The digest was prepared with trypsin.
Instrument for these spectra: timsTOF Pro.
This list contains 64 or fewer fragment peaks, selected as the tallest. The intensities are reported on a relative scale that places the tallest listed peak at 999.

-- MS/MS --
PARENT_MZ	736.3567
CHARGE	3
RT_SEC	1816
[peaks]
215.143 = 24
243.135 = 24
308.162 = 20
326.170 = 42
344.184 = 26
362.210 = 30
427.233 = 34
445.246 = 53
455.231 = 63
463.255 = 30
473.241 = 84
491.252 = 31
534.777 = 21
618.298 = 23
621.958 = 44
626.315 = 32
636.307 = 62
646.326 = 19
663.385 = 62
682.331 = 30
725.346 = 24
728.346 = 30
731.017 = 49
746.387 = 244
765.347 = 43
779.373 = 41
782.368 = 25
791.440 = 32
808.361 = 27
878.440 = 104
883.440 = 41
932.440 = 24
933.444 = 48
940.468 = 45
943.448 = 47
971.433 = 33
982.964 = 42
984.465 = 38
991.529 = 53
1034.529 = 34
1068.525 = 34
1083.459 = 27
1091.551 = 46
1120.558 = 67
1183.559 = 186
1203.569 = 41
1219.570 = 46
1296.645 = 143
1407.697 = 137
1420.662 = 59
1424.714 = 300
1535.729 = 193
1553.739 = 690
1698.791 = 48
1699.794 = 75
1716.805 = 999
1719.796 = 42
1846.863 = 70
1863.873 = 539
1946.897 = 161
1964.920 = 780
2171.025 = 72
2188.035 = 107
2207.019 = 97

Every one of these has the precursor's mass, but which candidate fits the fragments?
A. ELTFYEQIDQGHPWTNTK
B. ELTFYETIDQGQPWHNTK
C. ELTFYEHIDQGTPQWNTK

The answer is ELTFYEQIDQGHPWTNTK, option A. b and y ions matched in the spectrum: 16 for A, 11 for B and 11 for C.

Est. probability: 0.99
Annotation: 463.26 -> y4; 746.39 -> y6; 883.44 -> y7; 940.47 -> y8; 1068.53 -> y9; 1183.56 -> y10; 1296.65 -> y11; 1553.74 -> y13; 1716.81 -> y14; 1863.87 -> y15; 932.44 -> y15++; 1964.92 -> y16; 982.96 -> y16++; 243.14 -> b2; 344.18 -> b3; 491.25 -> b4; 445.25 -> y4-H2O; 1535.73 -> y13-H2O; 1698.79 -> y14-H2O; 1846.86 -> y15-NH3; 1946.90 -> y16-H2O; 326.17 -> b3-H2O; 473.24 -> b4-H2O; 636.31 -> b5-H2O; 765.35 -> b6-H2O; 215.14 -> a2; 362.21 -> LTF internal; 1699.79 -> y14-H2O isotope